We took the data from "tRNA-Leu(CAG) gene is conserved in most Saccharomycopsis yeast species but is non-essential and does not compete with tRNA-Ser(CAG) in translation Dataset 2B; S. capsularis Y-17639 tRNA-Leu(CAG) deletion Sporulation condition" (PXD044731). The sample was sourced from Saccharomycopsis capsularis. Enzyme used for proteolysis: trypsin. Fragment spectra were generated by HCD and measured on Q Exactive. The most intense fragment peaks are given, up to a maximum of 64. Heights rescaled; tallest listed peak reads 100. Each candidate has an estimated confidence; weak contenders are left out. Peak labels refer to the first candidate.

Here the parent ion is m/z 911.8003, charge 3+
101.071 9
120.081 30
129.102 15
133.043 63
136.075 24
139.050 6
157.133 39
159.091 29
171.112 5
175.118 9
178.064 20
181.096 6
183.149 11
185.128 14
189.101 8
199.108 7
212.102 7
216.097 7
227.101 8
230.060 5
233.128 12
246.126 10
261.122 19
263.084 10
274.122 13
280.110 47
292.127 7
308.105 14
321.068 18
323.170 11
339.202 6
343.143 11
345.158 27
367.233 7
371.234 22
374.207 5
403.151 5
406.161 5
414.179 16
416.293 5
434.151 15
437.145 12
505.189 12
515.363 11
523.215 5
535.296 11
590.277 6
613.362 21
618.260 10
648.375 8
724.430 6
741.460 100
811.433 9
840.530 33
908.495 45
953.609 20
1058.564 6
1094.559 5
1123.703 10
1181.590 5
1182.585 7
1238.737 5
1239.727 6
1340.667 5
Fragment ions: y3 = 416.293; y4 = 515.363; y6 = 741.460; y6++ = 371.234; y7 = 840.530; y8 = 953.609; y10 = 1123.703; y11 = 1238.737; y18++ = 1058.564; b2 = 185.128; b3 = 345.158; b4 = 505.189; y1-H2O = 129.102; y6-NH3 = 724.430; a2 = 157.133; internal LC[Carbamidomethyl]C[Carbamidomethyl] = 434.151; imm. Q = 101.071; imm. C(cam) = 133.043; imm. Y = 136.075
Candidate: ALC[Carbamidomethyl]C[Carbamidomethyl]ILENYQTEDGIIVPEVLRK (99%)
Theoretical neutral mass: 2732.3877 Da
Error: -3.2 ppm
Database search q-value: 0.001
From protein: serine--tRNA ligase (DASC09_045240, A0AAV5QRX1)
Precursor neutral mass: 2732.379 Da